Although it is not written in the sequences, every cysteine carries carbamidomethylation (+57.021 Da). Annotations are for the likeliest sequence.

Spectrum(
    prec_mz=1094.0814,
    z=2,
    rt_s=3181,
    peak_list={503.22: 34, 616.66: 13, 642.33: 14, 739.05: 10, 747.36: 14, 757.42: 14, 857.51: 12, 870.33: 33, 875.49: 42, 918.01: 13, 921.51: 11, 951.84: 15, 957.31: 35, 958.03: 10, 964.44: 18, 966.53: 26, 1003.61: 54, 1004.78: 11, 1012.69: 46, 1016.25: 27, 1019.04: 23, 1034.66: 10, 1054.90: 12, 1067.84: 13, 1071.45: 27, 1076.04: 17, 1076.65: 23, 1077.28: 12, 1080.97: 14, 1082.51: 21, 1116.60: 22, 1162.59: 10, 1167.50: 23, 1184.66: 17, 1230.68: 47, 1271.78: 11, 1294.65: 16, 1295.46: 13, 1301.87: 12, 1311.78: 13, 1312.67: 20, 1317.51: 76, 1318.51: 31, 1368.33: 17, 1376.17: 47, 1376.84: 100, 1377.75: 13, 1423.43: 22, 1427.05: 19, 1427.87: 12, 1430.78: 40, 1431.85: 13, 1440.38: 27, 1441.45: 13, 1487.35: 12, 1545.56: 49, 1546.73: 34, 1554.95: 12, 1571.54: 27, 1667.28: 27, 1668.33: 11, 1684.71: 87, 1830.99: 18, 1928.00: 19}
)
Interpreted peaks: 503.22 y_4+ | 747.36 y_6+ | 875.49 y_7+ | 1003.61 y_8+ | 1116.60 y_9+ | 1230.68 y_10+ | 1317.51 y_11+ | 1430.78 y_12+ | 1545.56 y_13+ | 1830.99 y_16+ | 966.53 y_17++ | 1016.25 y_18++ | 642.33 b_7+ | 757.42 b_8+ | 870.33 b_9+ | 957.31 b_10+ | 1071.45 b_11+ | 1184.66 b_12+ | 1312.67 b_13+ | 1571.54 b_15+ | 1684.71 b_16+ | 1928.00 b_18+ | 1167.50 b_12-NH3+ | 1294.65 b_13-H2O+ | 1004.78 y_8+ isotope | 1295.46 b_13-H2O+ isotope | 1318.51 y_11+ isotope | 1431.85 y_12+ isotope | 1546.73 y_13+ isotope
Match: GVVTGDIDLSNLQQMINEIK, probability 0.90
Mods: none
Chemical formula: C93H159N25O33S
Calculated monoisotopic mass: 2186.1253 Da
Precursor error: +10.5 ppm
Share of listed intensity explained: 57%
Backbone bonds with an ion: 14 of 19
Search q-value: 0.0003
Precursor neutral mass: 2186.148 Da
Order not fixed by the main ion series: G1-V2, G5-I7, N17-E18, I19-K20

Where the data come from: The study covers Acetobacterium wieringae and Anaerotignum neopropionicum DSM 3847. Sample conditions: strain: Acetobacterium wieringae strain JM + Anaerotignum neopropionicum DSM 3847; material: cell pellet; treatment: carbon monoxide with 20 mM acetate; medium: basal medium with 1 mM formate, 0.1 g/L yeast extract, 20 mM acetate, CO/N2/CO2 (50:30:20) headspace; time: day 4; extract: SDS lysate, in-gel trypsin digest; fraction: gel slice 1. Digested with trypsin. Instrument: LTQ Orbitrap (fragmentation by CID). Fragment tolerance: 0.5 m/z.